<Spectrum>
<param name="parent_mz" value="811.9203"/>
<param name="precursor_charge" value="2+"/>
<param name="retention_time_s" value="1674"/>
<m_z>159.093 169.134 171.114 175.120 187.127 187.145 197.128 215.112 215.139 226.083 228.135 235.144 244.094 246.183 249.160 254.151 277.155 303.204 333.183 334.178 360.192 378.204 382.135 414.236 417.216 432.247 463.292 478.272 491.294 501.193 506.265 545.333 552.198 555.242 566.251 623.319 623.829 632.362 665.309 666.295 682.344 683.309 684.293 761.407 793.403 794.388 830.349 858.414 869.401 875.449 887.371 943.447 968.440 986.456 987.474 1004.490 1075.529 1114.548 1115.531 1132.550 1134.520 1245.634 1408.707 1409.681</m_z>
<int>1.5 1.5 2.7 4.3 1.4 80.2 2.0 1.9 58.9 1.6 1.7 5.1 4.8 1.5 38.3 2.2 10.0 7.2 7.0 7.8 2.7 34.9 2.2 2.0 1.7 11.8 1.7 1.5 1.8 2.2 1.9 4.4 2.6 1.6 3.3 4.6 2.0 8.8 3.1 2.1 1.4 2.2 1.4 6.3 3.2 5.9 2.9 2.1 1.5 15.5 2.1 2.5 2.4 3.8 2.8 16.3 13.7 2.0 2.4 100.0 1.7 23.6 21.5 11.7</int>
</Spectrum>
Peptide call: TIYIGAENESIEGVK
Chance of being right: 99%
PTMs: none
Elemental formula: C71H115N17O26
Theoretical neutral mass: 1621.8199 Da
Precursor mass error: +3.8 ppm
Intensity explained: 84%
Bond coverage: 12 of 14
Peak identities: 246.183 = y2, 303.204 = y3, 432.247 = y4, 545.333 = y5, 632.362 = y6, 761.407 = y7, 875.449 = y8, 1004.490 = y9, 1075.529 = y10, 1132.550 = y11, 1245.634 = y12, 623.319 = y12^2, 1408.707 = y13, 215.139 = b2, 378.204 = b3, 491.294 = b4, 414.236 = y4-18, 858.414 = y8-17, 987.474 = y9-17, 1114.548 = y11-18, 1115.531 = y11-17, 197.128 = b2-18, 360.192 = b3-18, 187.145 = a2, 463.292 = a4, 171.114 = int. IG, 226.083 = int. EN-18, 244.094 = int. EN, 249.160 = int. IY-28, 277.155 = int. IY, 334.178 = int. YIG

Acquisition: The proteins had been digested by trypsin. Fragmentation technique: HCD.